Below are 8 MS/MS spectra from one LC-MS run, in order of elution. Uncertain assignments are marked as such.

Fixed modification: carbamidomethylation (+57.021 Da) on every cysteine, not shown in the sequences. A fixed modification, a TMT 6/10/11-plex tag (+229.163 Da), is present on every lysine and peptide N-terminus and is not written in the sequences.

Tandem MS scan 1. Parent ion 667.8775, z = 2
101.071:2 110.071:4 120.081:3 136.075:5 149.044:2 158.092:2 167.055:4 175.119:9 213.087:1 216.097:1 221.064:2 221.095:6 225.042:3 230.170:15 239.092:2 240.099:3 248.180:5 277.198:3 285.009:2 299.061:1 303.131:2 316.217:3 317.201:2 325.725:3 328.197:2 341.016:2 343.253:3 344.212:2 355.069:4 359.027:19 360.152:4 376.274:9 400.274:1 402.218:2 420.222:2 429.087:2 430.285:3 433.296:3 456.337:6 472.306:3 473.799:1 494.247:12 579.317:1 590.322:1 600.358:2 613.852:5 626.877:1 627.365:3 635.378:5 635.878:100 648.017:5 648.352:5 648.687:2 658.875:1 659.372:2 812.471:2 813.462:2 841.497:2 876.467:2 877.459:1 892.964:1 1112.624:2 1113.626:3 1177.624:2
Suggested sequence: NM[Oxidation]VVMGIGLR (80%); else NMVVM[Oxidation]GIGLR (10%)
The doubt is over which residue is modified.
Assigned peaks under the best match:
101.071 2 ?
110.071 4 ?
120.081 3 ?
136.075 5 ?
149.044 2 ?
158.092 2 y1-NH3
167.055 4 ?
175.119 9 y1
213.087 1 ?
216.097 1 ?
221.064 2 ?
221.095 6 ?
225.042 3 ?
230.170 15 whole tag
239.092 2 ?
240.099 3 ?
248.180 5 ?
277.198 3 ?
285.009 2 ?
299.061 1 ?
303.131 2 ?
316.217 3 a1
317.201 2 ?
325.725 3 ?
328.197 2 y3-NH3
341.016 2 ?
343.253 3 ?
344.212 2 b1
355.069 4 ?
359.027 19 ?
360.152 4 ?
376.274 9 ?
400.274 1 ?
402.218 2 ?
420.222 2 ?
429.087 2 ?
430.285 3 ?
433.296 3 ?
456.337 6 ?
472.306 3 ?
473.799 1 ?
494.247 12 ?
579.317 1 ?
590.322 1 b3
600.358 2 ?
613.852 5 ?
626.877 1 ?
627.365 3 ?
635.378 5 ?
635.878 100 p-CH4SO++
648.017 5 ?
648.352 5 ?
648.687 2 ?
658.875 1 p-H2O++
659.372 2 p-NH3++
812.471 2 ?
813.462 2 ?
841.497 2 ?
876.467 2 ?
877.459 1 b6
892.964 1 ?
1112.624 2 ?
1113.626 3 ?
1177.624 2 ?

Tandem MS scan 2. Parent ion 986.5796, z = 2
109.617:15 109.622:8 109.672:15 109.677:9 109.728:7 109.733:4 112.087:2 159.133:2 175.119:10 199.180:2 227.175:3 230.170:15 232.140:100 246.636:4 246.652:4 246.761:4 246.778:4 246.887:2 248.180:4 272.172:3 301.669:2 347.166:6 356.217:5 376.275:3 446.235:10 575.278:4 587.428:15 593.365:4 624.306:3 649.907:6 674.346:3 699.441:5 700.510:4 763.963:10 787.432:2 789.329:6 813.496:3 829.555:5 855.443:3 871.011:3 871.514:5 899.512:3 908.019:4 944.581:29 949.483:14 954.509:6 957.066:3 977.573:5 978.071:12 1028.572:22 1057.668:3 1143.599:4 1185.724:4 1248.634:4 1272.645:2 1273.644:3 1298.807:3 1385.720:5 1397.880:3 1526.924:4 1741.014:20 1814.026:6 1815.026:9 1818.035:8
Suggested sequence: KIEDIQIVEVDGR (99%)
Assigned peaks:
109.617 15 ?
109.622 8 ?
109.672 15 ?
109.677 9 ?
109.728 7 ?
109.733 4 ?
112.087 2 immonium R-NH3
159.133 2 ?
175.119 10 y1
199.180 2 ?
227.175 3 ?
230.170 15 whole tag
232.140 100 y2
246.636 4 ?
246.652 4 ?
246.761 4 ?
246.778 4 ?
246.887 2 ?
248.180 4 ?
272.172 3 ?
301.669 2 ?
347.166 6 y3
356.217 5 ?
376.275 3 ?
446.235 10 y4
575.278 4 y5
587.428 15 b1
593.365 4 b6++
624.306 3 ?
649.907 6 b7++
674.346 3 y6
699.441 5 b8++
700.510 4 b2
763.963 10 b9++
787.432 2 y7
789.329 6 ?
813.496 3 b10++
829.555 5 b3
855.443 3 ?
871.011 3 b11++
871.514 5 b11++ M+1
899.512 3 ?
908.019 4 ?
944.581 29 b4
949.483 14 ?
954.509 6 ?
957.066 3 ?
977.573 5 p-H2O++
978.071 12 p-NH3++
1028.572 22 y9
1057.668 3 b5
1143.599 4 y10
1185.724 4 b6
1248.634 4 ?
1272.645 2 y11
1273.644 3 y11 M+1
1298.807 3 b7
1385.720 5 y12
1397.880 3 b8
1526.924 4 b9
1741.014 20 b11
1814.026 6 ?
1815.026 9 ?
1818.035 8 ?

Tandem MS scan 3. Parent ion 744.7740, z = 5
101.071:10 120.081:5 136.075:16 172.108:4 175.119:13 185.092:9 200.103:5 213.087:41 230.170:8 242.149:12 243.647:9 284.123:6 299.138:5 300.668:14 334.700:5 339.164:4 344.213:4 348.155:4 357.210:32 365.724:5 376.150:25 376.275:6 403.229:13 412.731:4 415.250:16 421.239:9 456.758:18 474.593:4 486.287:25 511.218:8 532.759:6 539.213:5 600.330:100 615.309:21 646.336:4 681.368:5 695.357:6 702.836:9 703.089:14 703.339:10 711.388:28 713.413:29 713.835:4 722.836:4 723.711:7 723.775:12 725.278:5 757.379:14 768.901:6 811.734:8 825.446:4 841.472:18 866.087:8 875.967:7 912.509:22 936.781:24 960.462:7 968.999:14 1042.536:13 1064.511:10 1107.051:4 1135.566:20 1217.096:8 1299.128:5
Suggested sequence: NAANLQAPDYYGEFGETLDKPSHQPDVER (99%)
Assigned peaks:
101.071 10 immonium Q
120.081 5 immonium F
136.075 16 immonium Y
172.108 4 internal QA-CO
175.119 13 y1
185.092 9 internal PS
200.103 5 internal QA
213.087 41 internal PD
230.170 8 whole tag
242.149 12 internal LQ
243.647 9 ?
284.123 6 internal APD
299.138 5 ?
300.668 14 ?
334.700 5 ?
339.164 4 ?
344.213 4 b1
348.155 4 ?
357.210 32 ?
365.724 5 ?
376.150 25 internal PDY
376.275 6 ?
403.229 13 y3
412.731 4 ?
415.250 16 b2
421.239 9 ?
456.758 18 ?
474.593 4 y10+++
486.287 25 b3
511.218 8 ?
532.759 6 y9++
539.213 5 internal PDYY
600.330 100 b4
615.309 21 y5
646.336 4 y15+++
681.368 5 ?
695.357 6 y16+++
702.836 9 ?
703.089 14 ?
703.339 10 ?
711.388 28 y10++
713.413 29 b5
713.835 4 ?
722.836 4 ?
723.711 7 ?
723.775 12 ?
725.278 5 internal PDYYGE
757.379 14 y18+++
768.901 6 y11++
811.734 8 y19+++
825.446 4 y12++
841.472 18 b6
866.087 8 y20+++
875.967 7 y13++
912.509 22 b7
936.781 24 y22+++
960.462 7 y23+++
968.999 14 y15++
1042.536 13 y16++
1064.511 10 y9
1107.051 4 y17++
1135.566 20 y18++
1217.096 8 y19++
1299.128 5 ?

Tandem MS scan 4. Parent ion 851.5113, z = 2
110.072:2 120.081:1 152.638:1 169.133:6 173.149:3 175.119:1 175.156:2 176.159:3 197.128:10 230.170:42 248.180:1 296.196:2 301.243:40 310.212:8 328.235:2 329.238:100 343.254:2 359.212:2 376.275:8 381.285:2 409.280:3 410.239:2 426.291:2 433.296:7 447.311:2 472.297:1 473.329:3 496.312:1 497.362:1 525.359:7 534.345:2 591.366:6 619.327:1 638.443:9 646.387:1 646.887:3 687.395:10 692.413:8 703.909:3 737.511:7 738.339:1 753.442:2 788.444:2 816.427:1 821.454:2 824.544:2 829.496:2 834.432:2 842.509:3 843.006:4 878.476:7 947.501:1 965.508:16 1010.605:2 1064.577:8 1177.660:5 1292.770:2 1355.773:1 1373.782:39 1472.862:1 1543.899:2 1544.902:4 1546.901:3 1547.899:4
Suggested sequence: VPVLVSGETGTGK (99%)
Assigned peaks:
110.072 2 ?
120.081 1 ?
152.638 1 ?
169.133 6 internal PV-CO
173.149 3 ?
175.119 1 ?
175.156 2 ?
176.159 3 ?
197.128 10 internal PV
230.170 42 whole tag
248.180 1 ?
296.196 2 ?
301.243 40 a1
310.212 8 internal PVL
328.235 2 ?
329.238 100 b1
343.254 2 ?
359.212 2 ?
376.275 8 y1
381.285 2 ?
409.280 3 internal PVLV
410.239 2 ?
426.291 2 b2
433.296 7 y2
447.311 2 ?
472.297 1 ?
473.329 3 ?
496.312 1 internal PVLVS
497.362 1 a3
525.359 7 b3
534.345 2 y3
591.366 6 y4
619.327 1 ?
638.443 9 b4
646.387 1 ?
646.887 3 ?
687.395 10 y12++
692.413 8 y5
703.909 3 ?
737.511 7 b5
738.339 1 ?
753.442 2 ?
788.444 2 ?
816.427 1 ?
821.454 2 y6
824.544 2 b6
829.496 2 ?
834.432 2 ?
842.509 3 p-H2O++
843.006 4 p-H2O++ M+1
878.476 7 y7
947.501 1 y8-H2O
965.508 16 y8
1010.605 2 b8
1064.577 8 y9
1177.660 5 y10
1292.770 2 ?
1355.773 1 y12-H2O
1373.782 39 y12
1472.862 1 ?
1543.899 2 ?
1544.902 4 ?
1546.901 3 ?
1547.899 4 ?

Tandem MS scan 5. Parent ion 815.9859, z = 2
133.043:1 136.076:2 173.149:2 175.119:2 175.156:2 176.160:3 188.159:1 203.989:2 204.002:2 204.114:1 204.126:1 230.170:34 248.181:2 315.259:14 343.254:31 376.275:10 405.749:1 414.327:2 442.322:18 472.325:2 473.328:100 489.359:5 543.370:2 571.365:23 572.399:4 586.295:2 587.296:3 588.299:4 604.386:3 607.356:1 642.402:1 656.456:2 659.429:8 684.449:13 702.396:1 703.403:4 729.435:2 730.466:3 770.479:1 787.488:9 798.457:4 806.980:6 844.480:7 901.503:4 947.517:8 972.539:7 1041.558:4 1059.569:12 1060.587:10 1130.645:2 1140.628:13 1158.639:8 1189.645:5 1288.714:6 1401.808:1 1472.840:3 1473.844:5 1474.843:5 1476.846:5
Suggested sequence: IVELCGASVPK (99%)
Assigned peaks:
133.043 1 immonium C(cam)
136.076 2 ?
173.149 2 ?
175.119 2 ?
175.156 2 ?
176.160 3 ?
188.159 1 ?
203.989 2 ?
204.002 2 ?
204.114 1 ?
204.126 1 ?
230.170 34 whole tag
248.181 2 ?
315.259 14 a1
343.254 31 b1
376.275 10 y1
405.749 1 ?
414.327 2 a2
442.322 18 b2
472.325 2 ?
473.328 100 y2
489.359 5 ?
543.370 2 a3
571.365 23 b3
572.399 4 y3
586.295 2 ?
587.296 3 ?
588.299 4 ?
604.386 3 ?
607.356 1 ?
642.402 1 y4-NH3
656.456 2 a4
659.429 8 y4
684.449 13 b4
702.396 1 ?
703.403 4 ?
729.435 2 ?
730.466 3 y5
770.479 1 ?
787.488 9 y6
798.457 4 ?
806.980 6 p-H2O++
844.480 7 b5
901.503 4 b6
947.517 8 y7
972.539 7 b7
1041.558 4 b8-H2O
1059.569 12 b8
1060.587 10 ?
1130.645 2 a9
1140.628 13 b9-H2O
1158.639 8 b9
1189.645 5 y9
1288.714 6 y10
1401.808 1 ?
1472.840 3 ?
1473.844 5 ?
1474.843 5 ?
1476.846 5 ?

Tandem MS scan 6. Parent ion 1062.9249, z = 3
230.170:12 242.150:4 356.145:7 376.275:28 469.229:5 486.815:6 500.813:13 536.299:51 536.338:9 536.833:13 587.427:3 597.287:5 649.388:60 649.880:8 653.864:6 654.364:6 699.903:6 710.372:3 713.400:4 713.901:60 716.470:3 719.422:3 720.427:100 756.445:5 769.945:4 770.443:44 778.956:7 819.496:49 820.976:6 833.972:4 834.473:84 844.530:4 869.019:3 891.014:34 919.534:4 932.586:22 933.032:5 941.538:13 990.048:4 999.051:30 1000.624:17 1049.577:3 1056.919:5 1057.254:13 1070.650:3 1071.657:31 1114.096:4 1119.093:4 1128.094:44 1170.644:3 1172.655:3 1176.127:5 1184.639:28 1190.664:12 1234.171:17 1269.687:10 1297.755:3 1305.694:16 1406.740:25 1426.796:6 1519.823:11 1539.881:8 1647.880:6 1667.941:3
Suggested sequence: KEQGVAPEEIQLTDEELVALCK (99%)
Assigned peaks:
230.170 12 whole tag
242.150 4 internal IQ
356.145 7 internal PEE
376.275 28 y1
469.229 5 internal PEEI
486.815 6 ?
500.813 13 b5++
536.299 51 ?
536.338 9 b6++
536.833 13 ?
587.427 3 b1
597.287 5 internal PEEIQ
649.388 60 y3
649.880 8 ?
653.864 6 ?
654.364 6 ?
699.903 6 ?
710.372 3 internal PEEIQL
713.400 4 ?
713.901 60 b9++
716.470 3 b2
719.422 3 ?
720.427 100 y4
756.445 5 ?
769.945 4 ?
770.443 44 b10++
778.956 7 ?
819.496 49 y5
820.976 6 ?
833.972 4 ?
834.473 84 b11++
844.530 4 b3
869.019 3 ?
891.014 34 b12++
919.534 4 ?
932.586 22 y6
933.032 5 b13-NH3++
941.538 13 b13++
990.048 4 b14-H2O++
999.051 30 b14++
1000.624 17 b5
1049.577 3 ?
1056.919 5 p-H2O+++
1057.254 13 p-NH3+++
1070.650 3 ?
1071.657 31 b6
1114.096 4 ?
1119.093 4 b16-H2O++
1128.094 44 b16++
1170.644 3 ?
1172.655 3 y8-H2O
1176.127 5 b17-NH3++
1184.639 28 b17++
1190.664 12 y8
1234.171 17 b18++
1269.687 10 b19++
1297.755 3 b8
1305.694 16 y9
1406.740 25 y10
1426.796 6 b9
1519.823 11 y11
1539.881 8 b10
1647.880 6 y12
1667.941 3 b11

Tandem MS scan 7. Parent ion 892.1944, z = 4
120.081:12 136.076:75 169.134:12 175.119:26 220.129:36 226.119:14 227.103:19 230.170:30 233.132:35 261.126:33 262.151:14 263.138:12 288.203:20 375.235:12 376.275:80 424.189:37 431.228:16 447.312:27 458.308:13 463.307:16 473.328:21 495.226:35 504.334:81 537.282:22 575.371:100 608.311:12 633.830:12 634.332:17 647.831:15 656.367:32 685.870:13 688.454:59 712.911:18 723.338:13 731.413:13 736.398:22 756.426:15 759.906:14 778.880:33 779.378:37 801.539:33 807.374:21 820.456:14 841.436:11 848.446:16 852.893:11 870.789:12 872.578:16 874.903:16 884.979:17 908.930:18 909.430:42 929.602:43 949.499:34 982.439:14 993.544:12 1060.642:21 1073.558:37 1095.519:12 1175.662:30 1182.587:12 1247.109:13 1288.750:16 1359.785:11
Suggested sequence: RPNLLEMLDLSQEEYSTDEPQSSADLLSR (90%)
Assigned peaks:
120.081 12 ?
136.076 75 immonium Y
169.134 12 ?
175.119 26 y1
220.129 36 ?
226.119 14 ?
227.103 19 ?
230.170 30 whole tag
233.132 35 ?
261.126 33 ?
262.151 14 y2
263.138 12 ?
288.203 20 ?
375.235 12 y3
376.275 80 ?
424.189 37 ?
431.228 16 ?
447.312 27 ?
458.308 13 ?
463.307 16 ?
473.328 21 ?
495.226 35 ?
504.334 81 ?
537.282 22 y10++
575.371 100 ?
608.311 12 ?
633.830 12 ?
634.332 17 ?
647.831 15 ?
656.367 32 b9++
685.870 13 ?
688.454 59 ?
712.911 18 b10++
723.338 13 ?
731.413 13 ?
736.398 22 ?
756.426 15 b11++
759.906 14 ?
778.880 33 ?
779.378 37 ?
801.539 33 ?
807.374 21 ?
820.456 14 b12++
841.436 11 ?
848.446 16 y8
852.893 11 ?
870.789 12 ?
872.578 16 ?
874.903 16 ?
884.979 17 b13++
908.930 18 ?
909.430 42 ?
929.602 43 ?
949.499 34 b14++
982.439 14 ?
993.544 12 ?
1060.642 21 ?
1073.558 37 y10
1095.519 12 ?
1175.662 30 ?
1182.587 12 b18++
1247.109 13 b19++
1288.750 16 ?
1359.785 11 ?

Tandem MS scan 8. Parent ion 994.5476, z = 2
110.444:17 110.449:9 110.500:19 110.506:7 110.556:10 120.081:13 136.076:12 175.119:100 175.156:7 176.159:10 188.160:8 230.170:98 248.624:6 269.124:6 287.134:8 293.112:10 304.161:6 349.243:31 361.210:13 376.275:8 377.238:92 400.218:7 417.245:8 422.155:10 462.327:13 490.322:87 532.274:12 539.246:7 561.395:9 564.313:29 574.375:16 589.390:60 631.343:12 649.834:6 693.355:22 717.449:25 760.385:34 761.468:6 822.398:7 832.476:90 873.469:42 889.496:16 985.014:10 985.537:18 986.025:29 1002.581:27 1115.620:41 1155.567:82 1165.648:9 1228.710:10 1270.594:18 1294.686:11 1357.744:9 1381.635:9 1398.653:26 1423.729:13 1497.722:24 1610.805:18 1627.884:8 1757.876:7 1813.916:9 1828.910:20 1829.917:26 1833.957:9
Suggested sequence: MGNVEIPQEAFLAALR (90%)
Assigned peaks:
110.444 17 ?
110.449 9 ?
110.500 19 ?
110.506 7 ?
110.556 10 ?
120.081 13 immonium F
136.076 12 ?
175.119 100 y1
175.156 7 ?
176.159 10 ?
188.160 8 ?
230.170 98 whole tag
248.624 6 ?
269.124 6 ?
287.134 8 ?
293.112 10 ?
304.161 6 ?
349.243 31 ?
361.210 13 b1
376.275 8 ?
377.238 92 ?
400.218 7 b2-H2O
417.245 8 ?
422.155 10 ?
462.327 13 ?
490.322 87 ?
532.274 12 b3
539.246 7 ?
561.395 9 ?
564.313 29 ?
574.375 16 ?
589.390 60 ?
631.343 12 b4
649.834 6 ?
693.355 22 ?
717.449 25 ?
760.385 34 b5
761.468 6 y7
822.398 7 ?
832.476 90 ?
873.469 42 b6
889.496 16 ?
985.014 10 ?
985.537 18 p-H2O++
986.025 29 p-NH3++
1002.581 27 ?
1115.620 41 y10
1155.567 82 ?
1165.648 9 ?
1228.710 10 y11
1270.594 18 ?
1294.686 11 ?
1357.744 9 y12
1381.635 9 ?
1398.653 26 ?
1423.729 13 ?
1497.722 24 ?
1610.805 18 ?
1627.884 8 y15
1757.876 7 ?
1813.916 9 ?
1828.910 20 ?
1829.917 26 ?
1833.957 9 ?
Likely co-fragmented peptide: FLVQDGIYEEFLER (2+, m/z 994.02): y2 304.16, y3 417.25, b2 490.32, y4 564.31, b3 589.39, y5 693.36, b4 717.45, y6 822.40, b5 832.48, b6 889.50, b7 1002.58, y9 1155.57, b8 1165.65, y10 1270.59, b9 1294.69, y11 1398.65, b10 1423.73, y12 1497.72, y13 1610.81

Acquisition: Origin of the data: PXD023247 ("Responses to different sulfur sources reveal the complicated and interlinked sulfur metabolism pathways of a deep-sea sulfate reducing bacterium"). The biological material was derived from Oceanidesulfovibrio marinus. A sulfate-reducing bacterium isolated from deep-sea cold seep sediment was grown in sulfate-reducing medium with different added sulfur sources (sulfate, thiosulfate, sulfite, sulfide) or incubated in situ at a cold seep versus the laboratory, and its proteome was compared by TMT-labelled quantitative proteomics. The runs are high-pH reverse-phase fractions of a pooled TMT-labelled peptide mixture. Protein digestion was performed with trypsin. Instrument: Q Exactive Plus (fragmentation by HCD).